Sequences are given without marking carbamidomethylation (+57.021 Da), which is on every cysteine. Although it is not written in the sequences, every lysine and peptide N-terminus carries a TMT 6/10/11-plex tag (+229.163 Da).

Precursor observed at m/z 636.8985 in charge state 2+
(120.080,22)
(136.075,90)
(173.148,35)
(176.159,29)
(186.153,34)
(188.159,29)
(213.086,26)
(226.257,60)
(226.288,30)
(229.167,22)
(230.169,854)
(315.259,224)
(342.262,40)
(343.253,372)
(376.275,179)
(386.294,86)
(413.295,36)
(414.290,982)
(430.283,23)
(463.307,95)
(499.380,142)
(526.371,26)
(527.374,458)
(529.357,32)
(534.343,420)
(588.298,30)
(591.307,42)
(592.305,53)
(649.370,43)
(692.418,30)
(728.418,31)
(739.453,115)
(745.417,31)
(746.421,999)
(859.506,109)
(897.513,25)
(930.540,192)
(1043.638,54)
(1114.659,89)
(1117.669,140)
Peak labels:
376.275 → y1
463.307 → y2
534.343 → y3
649.370 → y4
746.421 → y5
859.506 → y6
930.540 → y7
343.253 → b1
414.290 → b2
527.374 → b3
739.453 → b5
897.513 → b7
728.418 → y5-H2O
315.259 → a1
386.294 → a2
499.380 → a3
213.086 → internal-PD
230.169 → intact tag
Possible identities:
1. IAIPDASK (99%)
PTMs: only the fixed ones | Chemical formula: C52[13C]8H103N11[15N]2O16 | Calculated monoisotopic mass: 1271.7855 Da | Mass error: -2.4 ppm | Matched intensity: 85% | Species: Homo sapiens | Order not shown by the fragments: none

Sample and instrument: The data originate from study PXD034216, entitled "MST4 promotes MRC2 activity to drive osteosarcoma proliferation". This one is from Homo sapiens. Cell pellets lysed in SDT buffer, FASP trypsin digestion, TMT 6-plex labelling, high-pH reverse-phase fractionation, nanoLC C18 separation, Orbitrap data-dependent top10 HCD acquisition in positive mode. Sample details: strain: SaOS-2; material: osteosarcoma cells; tmt mix: MST4 overexpression and empty vector control, three replicates each. The digestion used trypsin. The measurements used Orbitrap Fusion as the mass spectrometer and HCD for fragmentation.